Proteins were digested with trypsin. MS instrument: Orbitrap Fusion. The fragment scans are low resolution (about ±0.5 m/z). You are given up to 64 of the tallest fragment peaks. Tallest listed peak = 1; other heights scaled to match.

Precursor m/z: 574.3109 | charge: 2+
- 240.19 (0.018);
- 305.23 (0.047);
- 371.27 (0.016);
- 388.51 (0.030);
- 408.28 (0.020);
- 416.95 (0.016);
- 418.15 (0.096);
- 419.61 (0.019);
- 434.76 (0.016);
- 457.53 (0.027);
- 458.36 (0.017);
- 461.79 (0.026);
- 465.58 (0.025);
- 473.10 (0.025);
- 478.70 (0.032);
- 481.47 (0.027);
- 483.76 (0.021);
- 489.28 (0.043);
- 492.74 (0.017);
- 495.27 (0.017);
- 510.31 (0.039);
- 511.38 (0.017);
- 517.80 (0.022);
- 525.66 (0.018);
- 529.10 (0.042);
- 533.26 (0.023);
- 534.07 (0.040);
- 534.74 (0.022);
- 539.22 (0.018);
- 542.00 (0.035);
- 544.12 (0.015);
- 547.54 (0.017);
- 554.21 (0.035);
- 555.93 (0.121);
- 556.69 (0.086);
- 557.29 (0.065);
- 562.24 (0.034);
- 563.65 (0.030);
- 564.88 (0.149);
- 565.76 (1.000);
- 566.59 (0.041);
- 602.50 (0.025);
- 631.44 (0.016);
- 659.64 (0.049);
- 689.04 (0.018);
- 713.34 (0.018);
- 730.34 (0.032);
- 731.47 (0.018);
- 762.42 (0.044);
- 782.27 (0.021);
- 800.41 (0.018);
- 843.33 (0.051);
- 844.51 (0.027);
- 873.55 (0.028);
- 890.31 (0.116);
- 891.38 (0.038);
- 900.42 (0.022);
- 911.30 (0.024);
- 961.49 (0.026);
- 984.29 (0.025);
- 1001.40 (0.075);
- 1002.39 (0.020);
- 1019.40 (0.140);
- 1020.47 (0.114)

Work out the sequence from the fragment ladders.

With a charge of 2+, the precursor at m/z 574.3109 amounts to 1146.607 Da as a neutral molecule.

y series, read from the C-terminus, starting from water plus a proton (19.018):
y? 305.23: +286.21 = a gap (residues unknown)
y? 418.15: +112.92 = L/I
y? 489.28: +71.13 = A
y? 762.42: +273.14 = a gap that fits C(+57.02) + L/I, or S + W (order open)
y? 890.31: +127.89 = K/Q
y? 1019.40: +129.09 = E
From the last y ion up to MH+: 128.21 = K/Q

For the b series, read from the N-terminus and start from a proton (1.007):
b? 730.34: +729.33 = a gap (residues unknown)
b? 843.33: +112.99 = L/I
b? 900.42: +57.09 = G
Going from the last b ion to the whole peptide (MH+ minus water): 229.18 = a gap that fits D + N, or K/Q + T (order open)

Result: (K/Q)E(K/Q){273.14}ALG{229.18}, incomplete where a mass is shown. Each L may be isoleucine.

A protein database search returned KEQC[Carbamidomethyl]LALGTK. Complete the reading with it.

- C[Carbamidomethyl]L: calculated 273.115, observed 273.14
- TK: calculated 229.143, observed 229.18
The peptide's calculated mass is 1146.607 Da.

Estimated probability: 99%
Identified fragments:
564.88	prec-H2O 2+
1019.40	y9
890.31	y8
1020.47	y9 isotope
418.15	y4
843.33	b7
305.23	y3
762.42	y7
489.28	y5
529.10	b4-NH3
510.31	y9 2+
891.38	y8 isotope
730.34	b6
844.51	b7 isotope
900.42	b8
731.47	b6 isotope